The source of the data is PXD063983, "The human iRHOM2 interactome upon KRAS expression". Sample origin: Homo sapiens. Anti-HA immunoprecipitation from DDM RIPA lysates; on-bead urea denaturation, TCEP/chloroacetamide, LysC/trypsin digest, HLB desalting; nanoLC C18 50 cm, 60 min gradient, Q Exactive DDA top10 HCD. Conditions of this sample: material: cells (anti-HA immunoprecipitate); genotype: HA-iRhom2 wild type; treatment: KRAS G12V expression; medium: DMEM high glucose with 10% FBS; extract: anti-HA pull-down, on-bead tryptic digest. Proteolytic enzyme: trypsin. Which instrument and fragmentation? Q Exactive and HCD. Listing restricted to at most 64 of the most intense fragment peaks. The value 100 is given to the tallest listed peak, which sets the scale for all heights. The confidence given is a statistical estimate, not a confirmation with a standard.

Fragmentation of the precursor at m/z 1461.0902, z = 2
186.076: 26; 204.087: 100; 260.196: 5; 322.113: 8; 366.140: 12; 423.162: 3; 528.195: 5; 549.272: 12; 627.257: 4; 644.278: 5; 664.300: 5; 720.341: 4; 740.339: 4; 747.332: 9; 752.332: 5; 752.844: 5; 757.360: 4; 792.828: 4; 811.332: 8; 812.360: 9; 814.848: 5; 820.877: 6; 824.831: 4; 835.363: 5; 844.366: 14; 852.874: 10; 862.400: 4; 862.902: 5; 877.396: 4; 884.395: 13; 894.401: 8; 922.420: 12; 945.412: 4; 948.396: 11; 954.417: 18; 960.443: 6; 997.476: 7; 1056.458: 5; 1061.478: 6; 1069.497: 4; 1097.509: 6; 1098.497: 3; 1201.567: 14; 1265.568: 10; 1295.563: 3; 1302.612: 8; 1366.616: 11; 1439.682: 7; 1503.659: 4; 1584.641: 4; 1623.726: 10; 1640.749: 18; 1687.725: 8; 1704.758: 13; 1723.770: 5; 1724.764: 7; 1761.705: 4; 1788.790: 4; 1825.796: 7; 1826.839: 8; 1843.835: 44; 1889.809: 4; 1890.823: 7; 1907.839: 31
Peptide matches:
1) SN(HexNAc2Hex5)HTGFLHM(ox)DC(cam)EIK (high, 90%)
PTMs: an N-glycan of composition HexNAc2Hex5 on N2, oxidation on M9 and carbamidomethylation on C11 | Elemental formula: C117H185N23O59S2 | Monoisotopic mass: 2920.1624 Da | Error: +1.2 ppm | Order not fixed by the main ion series: S1-N2, G5-F6, C11-E12, I13-K14
Marked peaks:
186.08,HexNAc-H2O
204.09,HexNAc
260.20,y2
322.11,b3-NH3
366.14,HexHexNAc
423.16,b4-NH3
528.20,Hex2HexNAc
549.27,y4
627.26,b6-NH3
644.28,b6
664.30,y5
720.34,y12-CH4SO^2
740.34,b7-NH3
747.33,y6-CH4SO
752.33,y12^2
757.36,b7
811.33,y6
852.87,Y0^2
877.40,b8-NH3
884.40,y7-CH4SO
948.40,y7
954.42,Y1^2
997.48,y8-CH4SO
1061.48,y8
1201.57,y10-CH4SO
1265.57,y10
1302.61,y11-CH4SO
1366.62,y11
1439.68,y12-CH4SO
1503.66,y12
1704.76,Y0
1907.84,Y1